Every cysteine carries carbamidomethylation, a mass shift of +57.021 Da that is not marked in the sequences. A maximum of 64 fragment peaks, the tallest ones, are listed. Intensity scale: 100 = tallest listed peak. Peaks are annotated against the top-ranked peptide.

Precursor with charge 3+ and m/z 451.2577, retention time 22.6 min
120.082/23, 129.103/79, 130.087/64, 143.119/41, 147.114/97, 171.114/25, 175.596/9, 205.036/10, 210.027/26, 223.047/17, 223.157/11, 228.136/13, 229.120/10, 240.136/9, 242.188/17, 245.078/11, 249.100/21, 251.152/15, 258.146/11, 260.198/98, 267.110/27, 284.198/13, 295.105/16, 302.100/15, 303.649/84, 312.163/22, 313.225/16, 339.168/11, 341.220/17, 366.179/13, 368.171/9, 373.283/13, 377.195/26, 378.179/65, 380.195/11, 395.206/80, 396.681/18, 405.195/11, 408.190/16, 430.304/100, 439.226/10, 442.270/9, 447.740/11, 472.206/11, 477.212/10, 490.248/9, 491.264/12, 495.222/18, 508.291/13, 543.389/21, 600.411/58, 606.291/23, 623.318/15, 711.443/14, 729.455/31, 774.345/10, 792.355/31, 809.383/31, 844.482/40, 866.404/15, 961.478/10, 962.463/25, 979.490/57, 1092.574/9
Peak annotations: 147.11 -> y1 +K, 260.20 -> y2 +L, 373.28 -> y3 +I, 430.30 -> y4 +G, 543.39 -> y5 +L, 600.41 -> y6 +G, 729.46 -> y7 +E, 844.48 -> y8 +D, 258.15 -> b2 +KE, 395.21 -> b3 +H, 508.29 -> b4 +I, 623.32 -> b5 +D, 312.16 -> b5²⁺, 809.38 -> b7 +EG, 405.20 -> b7²⁺, 979.49 -> b9 +LG, 490.25 -> b9²⁺, 1092.57 -> b10 +I, 129.10 -> y1-H2O, 130.09 -> y1-NH3, 242.19 -> y2-H2O, 711.44 -> y7-H2O, 240.14 -> b2-H2O, 377.20 -> b3-H2O, 378.18 -> b3-NH3, 491.26 -> b4-NH3, 606.29 -> b5-NH3, 303.65 -> b5-NH3²⁺, 368.17 -> b6-NH3²⁺, 792.36 -> b7-NH3, 396.68 -> b7-NH3²⁺, 961.48 -> b9-H2O, 962.46 -> b9-NH3, 143.12 -> int. GL-CO, 171.11 -> int. GL, 223.16 -> int. HI-CO, 228.14 -> int. GLG, 229.12 -> int. ID, 245.08 -> int. DE, 249.10 -> int. EH-H2O, 251.15 -> int. HI, 267.11 -> int. EH, 284.20 -> int. LGI, 302.10 -> int. DEG, 341.22 -> int. GLGI, 366.18 -> int. HID, 380.20 -> int. EHI, 495.22 -> int. EHID
Shortlist: {"KEHIDEGLGILK": "99%"}
Modified residues: none; Chemical formula: C60H102N16O19; Share of listed intensity explained: 87%; Bond coverage: 10 of 11; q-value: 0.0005; Neutral mass: 1350.751 Da

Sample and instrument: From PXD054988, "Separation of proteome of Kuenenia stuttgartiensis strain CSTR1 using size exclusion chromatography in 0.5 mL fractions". Species of origin: Candidatus Kuenenia stuttgartensis. The sample: run type: fraction series; strain: CSTR1; material: cell extract; extract: size exclusion fraction F17 (0.5 mL); fraction: F17. Proteins were cut into peptides with trypsin. Fragmentation was carried out by HCD, with Orbitrap Fusion as the instrument.